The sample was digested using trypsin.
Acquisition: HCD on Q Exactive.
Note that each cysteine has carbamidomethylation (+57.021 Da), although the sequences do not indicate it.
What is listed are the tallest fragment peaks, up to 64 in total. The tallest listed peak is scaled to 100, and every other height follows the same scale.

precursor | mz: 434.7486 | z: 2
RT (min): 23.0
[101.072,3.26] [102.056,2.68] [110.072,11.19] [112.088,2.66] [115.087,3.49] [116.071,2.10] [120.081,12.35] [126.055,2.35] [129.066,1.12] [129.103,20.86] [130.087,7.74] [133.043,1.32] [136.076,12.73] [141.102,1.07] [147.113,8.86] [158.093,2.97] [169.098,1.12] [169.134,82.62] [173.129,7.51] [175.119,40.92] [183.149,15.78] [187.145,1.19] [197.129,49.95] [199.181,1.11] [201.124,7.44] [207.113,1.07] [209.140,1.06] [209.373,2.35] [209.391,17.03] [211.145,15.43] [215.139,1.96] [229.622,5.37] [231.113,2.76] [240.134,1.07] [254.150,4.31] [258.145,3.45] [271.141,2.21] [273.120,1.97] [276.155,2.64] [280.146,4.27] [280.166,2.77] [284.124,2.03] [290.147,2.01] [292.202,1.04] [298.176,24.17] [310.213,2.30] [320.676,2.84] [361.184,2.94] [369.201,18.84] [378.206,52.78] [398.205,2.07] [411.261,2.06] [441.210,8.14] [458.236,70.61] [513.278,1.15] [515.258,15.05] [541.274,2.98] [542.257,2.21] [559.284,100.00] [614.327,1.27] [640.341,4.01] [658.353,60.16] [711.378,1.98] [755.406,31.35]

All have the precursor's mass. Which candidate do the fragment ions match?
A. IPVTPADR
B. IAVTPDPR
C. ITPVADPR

Option: A; peptide: IPVTPADR. b and y ions with a match: 13 for A, 3 for B and 7 for C.

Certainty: 99%
Annotation: imm. R-NH3 = 112.088; int PA-CO = 141.102; y1-NH3 = 158.093; int PA = 169.098; int PV-CO = 169.134; int VT-CO = 173.129; y1 = 175.119; a2 = 183.149; int PV = 197.129; int VT = 201.124; b2 = 211.145; y4++ = 229.622; y5-H2O++ = 271.141; y2-NH3 = 273.120; y5++ = 280.146; int PVT-H2O = 280.166; int PAD = 284.124; y2 = 290.147; b3-H2O = 292.202; int PVT = 298.176; b3 = 310.213; y6-H2O++ = 320.676; y3 = 361.184; y7-H2O++ = 369.201; y7++ = 378.206; b4 = 411.261; y4-NH3 = 441.210; y4 = 458.236; y5-H2O = 541.274; y5-NH3 = 542.257; y5 = 559.284; y6-H2O = 640.341; y6 = 658.353; y7 = 755.406